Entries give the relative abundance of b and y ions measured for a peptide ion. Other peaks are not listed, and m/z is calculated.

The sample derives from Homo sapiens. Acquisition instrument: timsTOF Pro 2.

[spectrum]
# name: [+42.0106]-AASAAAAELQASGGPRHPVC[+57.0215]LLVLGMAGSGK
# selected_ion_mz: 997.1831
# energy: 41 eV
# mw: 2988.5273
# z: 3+
343.161 (780) <b4>,
485.235 (700) <b6>,
556.273 (530) <b7>,
607.287 (630) <y7>,
701.383 (980) <y14^2+>,
720.371 (530) <y8>,
798.399 (540) <b9>,
843.421 (660) <b18^2+>,
997.027 (280) <y20^2+>,
997.495 (950) <b11>,
1084.527 (280) <b12>,
1096.575 (600) <y22^2+>,
1135.589 (680) <b23^2+>,
1192.131 (750) <b24^2+>,
1220.642 (240) <b25^2+>,
1253.157 (1000) <y25^2+>,
1288.675 (290) <y26^2+>,
1324.194 (590) <y27^2+>,
1401.759 (450) <y14>

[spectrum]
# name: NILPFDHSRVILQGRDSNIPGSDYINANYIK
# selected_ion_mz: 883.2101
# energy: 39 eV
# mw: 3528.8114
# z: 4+
228.134 (635) <b2>,
341.218 (749) <b3>,
423.260 (421) <y3>,
499.769 (1000) <y8^2+>,
557.282 (214) <y9^2+>,
590.317 (503) <b10^2+>,
646.859 (440) <b11^2+>,
677.836 (421) <y12^2+>,
722.383 (459) <y6>,
734.378 (82) <y13^2+>,
835.467 (566) <y7>,
931.505 (824) <b16^2+>,
975.021 (843) <b17^2+>,
998.531 (346) <y8>,
1063.019 (635) <y19^2+>,
1088.585 (855) <b19^2+>,
1113.557 (277) <y9>,
1179.627 (616) <b10>,
1209.138 (572) <b22^2+>,
1292.711 (710) <b11>,
1354.664 (478) <y12>

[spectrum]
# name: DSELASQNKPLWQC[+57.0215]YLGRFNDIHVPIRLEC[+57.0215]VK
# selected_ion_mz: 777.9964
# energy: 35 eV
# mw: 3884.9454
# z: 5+
332.109 (710) <b3>,
445.193 (614) <b4>,
516.230 (759) <b5>,
535.254 (814) <y4>,
592.301 (621) <b11^2+>,
603.262 (462) <b6>,
682.398 (676) <y11^2+>,
829.386 (752) <b14^2+>,
845.364 (435) <b8>,
948.517 (1000) <y15^2+>,
967.459 (462) <b16^2+>,
973.458 (800) <b9>,
1014.576 (303) <y8>,
1070.511 (276) <b10>,
1113.645 (455) <y9>,
1183.595 (290) <b11>,
1408.728 (476) <y22^2+>

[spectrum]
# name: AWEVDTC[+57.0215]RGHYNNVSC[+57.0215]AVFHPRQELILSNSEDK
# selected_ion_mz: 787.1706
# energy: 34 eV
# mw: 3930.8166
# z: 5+
258.124 (841) <b2>,
387.166 (717) <b3>,
453.232 (761) <y8^2+>,
592.257 (304) <y5>,
601.262 (348) <b5>,
606.764 (1000) <b10^2+>,
679.289 (667) <y6>,
688.296 (913) <b11^2+>,
716.376 (377) <y12^2+>,
745.318 (471) <b12^2+>,
764.902 (783) <y13^2+>,
792.373 (775) <y7>,
802.339 (703) <b13^2+>,
833.431 (391) <y14^2+>,
851.873 (696) <b14^2+>,
905.457 (275) <y8>,
906.966 (159) <y15^2+>,
992.018 (507) <y17^2+>,
1010.923 (725) <b17^2+>,
1018.441 (268) <b8>,
1018.542 (239) <y9>,
1060.457 (420) <b18^2+>,
1072.034 (783) <y18^2+>,
1115.550 (747) <y19^2+>,
1147.584 (427) <y10>

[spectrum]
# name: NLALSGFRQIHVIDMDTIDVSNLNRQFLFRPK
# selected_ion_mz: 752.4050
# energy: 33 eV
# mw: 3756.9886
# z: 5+
228.134 (453) <b2>,
400.267 (370) <y3>,
412.255 (472) <b4>,
547.335 (205) <y4>,
556.309 (35) <b6>,
603.349 (618) <y9^2+>,
619.344 (449) <b11^2+>,
659.891 (599) <y10^2+>,
660.419 (335) <y5>,
668.878 (575) <b12^2+>,
716.912 (586) <y11^2+>,
760.428 (992) <y12^2+>,
782.933 (551) <b14^2+>,
807.488 (272) <y6>,
809.962 (362) <y13^2+>,
859.478 (394) <b8>,
867.476 (1000) <y14^2+>,
905.967 (658) <b16^2+>,
924.018 (484) <y15^2+>,
935.546 (441) <y7>,
956.491 (669) <b17^2+>,
974.542 (409) <y16^2+>,
1013.033 (354) <b18^2+>,
1070.546 (469) <b19^2+>,
1100.621 (224) <b10>,
1120.081 (260) <b20^2+>,
1163.597 (248) <b21^2+>,
1211.631 (362) <y20^2+>,
1336.748 (122) <b12>

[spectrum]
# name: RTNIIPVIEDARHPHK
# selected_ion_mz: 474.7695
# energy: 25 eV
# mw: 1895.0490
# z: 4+
372.199 (297) <b3>,
373.214 (297) <y6^2+>,
381.224 (232) <y3>,
485.283 (337) <b4>,
518.283 (145) <y4>,
551.791 (341) <y9^2+>,
598.367 (194) <b5>,
601.325 (162) <y10^2+>,
649.852 (1000) <y11^2+>,
695.420 (190) <b6>,
745.422 (145) <y6>,
860.449 (174) <y7>,
989.491 (346) <y8>,
1102.575 (170) <y9>,
1201.644 (212) <y10>

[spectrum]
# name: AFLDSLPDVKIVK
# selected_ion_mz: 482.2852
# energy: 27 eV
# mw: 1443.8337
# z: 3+
399.758 (1000) <y7^2+>,
456.300 (982) <y8^2+>,
586.429 (854) <y5>,
701.456 (836) <y6>,
798.508 (173) <y7>,
911.592 (227) <y8>,
998.624 (446) <y9>

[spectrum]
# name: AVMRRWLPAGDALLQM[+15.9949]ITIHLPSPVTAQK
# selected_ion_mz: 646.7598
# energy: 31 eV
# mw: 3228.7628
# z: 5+
346.208 (193) <y3>,
414.235 (619) <y8^2+>,
447.256 (362) <y4>,
457.263 (294) <b7^2+>,
539.306 (411) <y10^2+>,
541.308 (260) <b9^2+>,
546.325 (427) <y5>,
627.332 (1000) <b11^2+>,
643.377 (377) <y6>,
646.372 (366) <y12^2+>,
662.851 (517) <b12^2+>,
702.914 (577) <y13^2+>,
719.393 (249) <b13^2+>,
730.409 (377) <y7>,
775.935 (324) <b14^2+>,
776.432 (619) <y14^2+>,
827.462 (294) <y8>,
839.964 (294) <b15^2+>,
840.461 (396) <y15^2+>,
897.003 (332) <y16^2+>,
913.482 (321) <b16^2+>,
940.546 (291) <y9>,
1077.605 (438) <y10>

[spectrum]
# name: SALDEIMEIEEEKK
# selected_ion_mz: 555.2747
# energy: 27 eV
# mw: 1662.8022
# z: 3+
275.208 (378) <y2>,
516.230 (514) <b5>,
518.255 (470) <y8^2+>,
533.293 (600) <y4>,
574.797 (567) <y9^2+>,
629.314 (351) <b6>,
639.318 (870) <y10^2+>,
662.336 (589) <y5>,
696.832 (1000) <y11^2+>,
753.374 (833) <y12^2+>,
775.420 (281) <y6>,
788.892 (395) <y13^2+>,
889.397 (535) <b8>,
904.462 (303) <y7>,
1035.503 (497) <y8>,
1148.587 (422) <y9>,
1277.629 (178) <y10>,
1392.656 (270) <y11>